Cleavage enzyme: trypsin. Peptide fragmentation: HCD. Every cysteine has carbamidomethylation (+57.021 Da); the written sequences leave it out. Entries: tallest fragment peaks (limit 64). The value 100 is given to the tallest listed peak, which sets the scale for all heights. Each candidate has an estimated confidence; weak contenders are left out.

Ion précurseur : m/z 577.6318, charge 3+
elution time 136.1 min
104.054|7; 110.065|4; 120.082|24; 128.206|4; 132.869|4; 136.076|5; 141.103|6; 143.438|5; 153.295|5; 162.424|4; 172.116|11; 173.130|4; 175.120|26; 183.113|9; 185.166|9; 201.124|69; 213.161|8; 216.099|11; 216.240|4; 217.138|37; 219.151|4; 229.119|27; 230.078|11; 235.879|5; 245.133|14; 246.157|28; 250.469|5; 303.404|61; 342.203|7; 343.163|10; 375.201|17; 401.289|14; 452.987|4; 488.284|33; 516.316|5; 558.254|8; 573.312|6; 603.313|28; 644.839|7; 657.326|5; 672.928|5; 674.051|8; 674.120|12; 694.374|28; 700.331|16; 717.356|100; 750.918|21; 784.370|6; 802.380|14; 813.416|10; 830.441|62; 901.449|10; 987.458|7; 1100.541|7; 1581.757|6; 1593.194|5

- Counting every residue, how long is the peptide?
  15 amino acid residues.

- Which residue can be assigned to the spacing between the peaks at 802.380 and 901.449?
  The interval measures 99.069 and matches valine (V), residue mass 99.068.

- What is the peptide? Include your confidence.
  MISQLDNVLNDLEAR
P(correct): 0.99

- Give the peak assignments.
  104.054 [immonium M] | 173.130 [int(IS-CO)] | 175.120 [y1] | 183.113 [int(IS-H2O)] | 185.166 [int(VL-CO)] | 201.124 [int(IS)] | 213.161 [int(VL)] | 216.099 [int(SQ)] | 217.138 [a2] | 229.119 [int(LD)] | 230.078 [int(DN)] | 245.133 [b2] | 246.157 [y2] | 343.163 [int(LDN)] | 375.201 [y3] | 488.284 [y4] | 573.312 [b5] | 603.313 [y5] | 700.331 [y6-NH3] | 717.356 [y6] | 784.370 [b7-H2O] | 802.380 [b7] | 813.416 [y7-NH3] | 830.441 [y7] | 901.449 [b8]

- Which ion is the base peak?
  Ion y6 is the peak at m/z 717.356: the last 6 residues (NDLEAR), charge 1+.

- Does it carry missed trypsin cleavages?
  There are none.

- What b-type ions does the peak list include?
  b2, b5, b7 and b8.